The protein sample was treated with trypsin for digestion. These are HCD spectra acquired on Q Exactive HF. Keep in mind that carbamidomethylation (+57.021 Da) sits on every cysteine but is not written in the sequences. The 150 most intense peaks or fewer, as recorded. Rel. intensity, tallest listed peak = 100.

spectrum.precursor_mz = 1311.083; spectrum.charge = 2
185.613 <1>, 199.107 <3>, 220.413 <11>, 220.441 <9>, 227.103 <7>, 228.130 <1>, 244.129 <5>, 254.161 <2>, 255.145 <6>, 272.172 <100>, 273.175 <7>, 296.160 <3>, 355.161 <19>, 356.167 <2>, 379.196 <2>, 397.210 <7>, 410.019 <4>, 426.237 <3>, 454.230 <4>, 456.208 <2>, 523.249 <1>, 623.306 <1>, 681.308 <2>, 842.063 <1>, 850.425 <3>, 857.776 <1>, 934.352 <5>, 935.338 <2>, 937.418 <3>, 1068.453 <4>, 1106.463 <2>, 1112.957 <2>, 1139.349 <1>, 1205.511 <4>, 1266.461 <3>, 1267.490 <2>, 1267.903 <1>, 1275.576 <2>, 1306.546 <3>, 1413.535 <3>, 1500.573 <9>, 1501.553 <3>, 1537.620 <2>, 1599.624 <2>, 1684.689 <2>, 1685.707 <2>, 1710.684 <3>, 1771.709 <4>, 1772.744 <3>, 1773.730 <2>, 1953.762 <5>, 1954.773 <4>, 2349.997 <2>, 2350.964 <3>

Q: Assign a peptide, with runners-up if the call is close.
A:
- [Gln->pyro-Glu]-QALTPEQVSFCATHMQQYMDPR | high

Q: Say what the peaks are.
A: y2 272.17; y5 681.31; y7 937.42; y8 1068.45; y9 1205.51; y10 1306.55; y12 1537.62; y13 1684.69; y14 1771.71; y18 2+ 1112.96; b3 296.16; b4 397.21; b6 623.31; b8 850.43; b20 2350.00; y2-H2O 254.16; y2-NH3 255.15; b4-H2O 379.20; int TP 199.11; int PE 227.10; int PEQ 355.16; int PEQV 454.23; int TPEQ 456.21; y2 13C 273.18; int PEQ 13C 356.17; y13 13C 1685.71

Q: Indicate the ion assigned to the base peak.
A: m/z 272.172 is due to y2, that is, the last 2 residues (PR), charge 1+.

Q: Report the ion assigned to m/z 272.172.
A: That's y2 at m/z 272.172, in other words the last 2 residues (PR), charge 1+.